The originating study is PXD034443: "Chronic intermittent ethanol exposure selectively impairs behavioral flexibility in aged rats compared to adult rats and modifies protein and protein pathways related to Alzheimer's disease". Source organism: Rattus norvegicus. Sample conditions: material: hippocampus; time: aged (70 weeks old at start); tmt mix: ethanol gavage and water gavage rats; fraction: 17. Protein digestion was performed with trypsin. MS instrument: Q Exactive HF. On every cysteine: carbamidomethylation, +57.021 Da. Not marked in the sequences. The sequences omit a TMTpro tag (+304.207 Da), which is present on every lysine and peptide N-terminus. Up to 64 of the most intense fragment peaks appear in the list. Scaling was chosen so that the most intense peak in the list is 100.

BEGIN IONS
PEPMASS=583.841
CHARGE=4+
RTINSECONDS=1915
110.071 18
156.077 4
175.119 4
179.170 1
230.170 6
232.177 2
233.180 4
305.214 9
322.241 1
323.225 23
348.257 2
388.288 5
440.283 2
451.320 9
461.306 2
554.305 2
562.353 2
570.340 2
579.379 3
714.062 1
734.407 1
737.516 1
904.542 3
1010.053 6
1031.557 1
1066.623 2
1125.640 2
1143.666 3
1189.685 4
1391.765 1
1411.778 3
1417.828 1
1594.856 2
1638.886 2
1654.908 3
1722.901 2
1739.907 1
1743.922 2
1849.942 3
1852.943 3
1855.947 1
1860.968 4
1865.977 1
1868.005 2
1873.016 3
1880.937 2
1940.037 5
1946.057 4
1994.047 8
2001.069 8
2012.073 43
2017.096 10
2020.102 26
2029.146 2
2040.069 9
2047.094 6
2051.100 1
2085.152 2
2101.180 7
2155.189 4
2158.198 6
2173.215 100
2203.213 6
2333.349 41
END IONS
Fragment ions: 451.320 is y1 | 579.379 is y2 | 904.542 is y5 | 1189.685 is y7 | 1143.666 is b4 | 1654.908 is b8 | 562.353 is y2-NH3 | 1411.778 is b6-NH3 | 440.283 is a1 | 305.214 is cleaved tag
Assignment: YKNEERPEVQK
Est. probability: 90%
Mods: only the fixed ones | Elemental formula: C85[13C]21H173N21[15N]6O30 | Share of listed intensity explained: 9% | Bond coverage: 5 of 10 | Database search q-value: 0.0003 | Protein: Palmitoyltransferase ZDHHC15 (Zdhhc15, Q2TGJ4) | Position in protein: 97-107 | Protein's organism: Rattus norvegicus | Residues whose order the peaks leave open: Y1-E4, E5-R6, P7-E8